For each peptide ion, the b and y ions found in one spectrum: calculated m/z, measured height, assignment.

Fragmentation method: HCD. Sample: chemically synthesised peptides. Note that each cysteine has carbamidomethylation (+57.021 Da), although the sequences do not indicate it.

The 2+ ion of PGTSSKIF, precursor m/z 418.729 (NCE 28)
155.081 575 = b2
166.086 858 = y1
256.129 230 = b3
279.170 234 = y2
279.648 76 = b6++
336.190 264 = b7++
343.161 165 = b4
407.265 120 = y3
430.193 207 = b5
494.297 78 = y4
558.288 999 = b6
581.329 110 = y5
671.372 104 = b7
682.377 127 = y6
739.398 456 = y7

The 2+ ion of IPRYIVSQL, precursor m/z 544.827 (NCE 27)
132.102 135 = y1
211.144 12 = b2
260.160 133 = y2
322.200 28 = b5++
347.193 147 = y3
367.245 24 = b3
371.734 79 = b6++
415.250 73 = b7++
446.261 28 = y4
479.279 139 = b8++
488.285 59 = y8++
530.309 48 = b4
643.393 319 = b5
742.461 999 = b6
829.493 428 = b7
878.509 36 = y7
957.552 353 = b8
975.562 173 = y8

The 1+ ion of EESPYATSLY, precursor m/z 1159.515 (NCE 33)
182.081 161 = y1
259.092 650 = b2
295.165 478 = y2
346.124 999 = b3
443.177 236 = b4
606.241 442 = b5
677.278 845 = b6
778.325 391 = b7
814.398 388 = y7
865.357 240 = b8
978.441 92 = b9

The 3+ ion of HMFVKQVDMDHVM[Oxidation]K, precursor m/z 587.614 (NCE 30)
147.113 999 = y1
269.107 807 = b2
294.148 378 = y2
386.202 120 = b6++
393.217 89 = y3
416.175 93 = b3
515.244 496 = b4
530.276 166 = y4
643.338 144 = b5
645.302 108 = y5
684.813 192 = b11++
734.347 379 = b12++
746.868 184 = y12++
776.343 115 = y6
891.370 194 = y7
990.438 137 = y8

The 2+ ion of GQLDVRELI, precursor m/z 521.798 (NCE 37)
132.102 109 = y1
186.087 614 = b2
245.186 23 = y2
299.171 28 = b3
374.229 5 = y3
530.330 135 = y4
629.398 999 = y5
669.368 31 = b6
744.425 641 = y6
798.410 87 = b7
857.509 494 = y7
911.495 29 = b8

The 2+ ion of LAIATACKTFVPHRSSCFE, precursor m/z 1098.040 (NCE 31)
185.128 132 = b2
298.213 120 = b3
369.250 73 = b4
470.297 54 = b5
541.334 43 = b6
701.365 15 = b7
783.932 23 = b14++
785.325 76 = y6
827.877 32 = y13++
829.460 28 = b8
863.395 34 = y14++
913.919 57 = y15++
922.384 35 = y7
930.508 75 = b9
949.438 76 = y16++
950.980 23 = b17++
1005.980 58 = y17++
1019.436 999 = y8
1024.514 38 = b18++
1077.576 67 = b10
1118.505 165 = y9
1176.645 169 = b11
1265.573 161 = y10
1366.621 266 = y11
1410.756 16 = b13
1494.716 112 = y12
1654.746 133 = y13
1725.784 55 = y14
1826.831 54 = y15
1897.868 18 = y16

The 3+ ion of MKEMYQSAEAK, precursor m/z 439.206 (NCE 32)
147.113 281 = y1
209.618 14 = y4++
218.150 726 = y2
253.134 26 = y5++
260.143 122 = b2
342.148 16 = b5++
347.193 175 = y3
389.185 270 = b3
418.230 258 = y4
505.262 999 = y5
520.226 206 = b4
592.784 72 = y10++
633.320 136 = y6
683.289 94 = b5
796.384 64 = y7
811.348 9 = b6
927.424 44 = y8
1056.467 26 = y9

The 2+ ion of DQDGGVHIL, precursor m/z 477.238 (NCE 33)
132.102 243 = y1
244.093 814 = b2
245.186 170 = y2
269.671 23 = y5++
298.182 31 = y6++
355.149 23 = b7++
359.120 121 = b3
382.245 936 = y3
481.313 200 = y4
538.335 179 = y5
572.231 23 = b6
595.356 581 = y6
709.290 66 = b7
710.383 999 = y7

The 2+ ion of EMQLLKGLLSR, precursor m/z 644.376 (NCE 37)
175.119 199 = y1
261.090 102 = b2
262.151 89 = y2
337.221 77 = y6++
375.235 100 = y3
389.149 495 = b3
393.763 30 = y7++
450.305 40 = y8++
488.319 83 = y4
502.233 124 = b4
514.335 61 = y9++
545.341 992 = y5
579.855 72 = y10++
615.317 15 = b5
673.436 999 = y6
786.520 832 = y7
800.433 13 = b7
899.604 502 = y8
913.518 5 = b8
1027.662 225 = y9
1158.703 6 = y10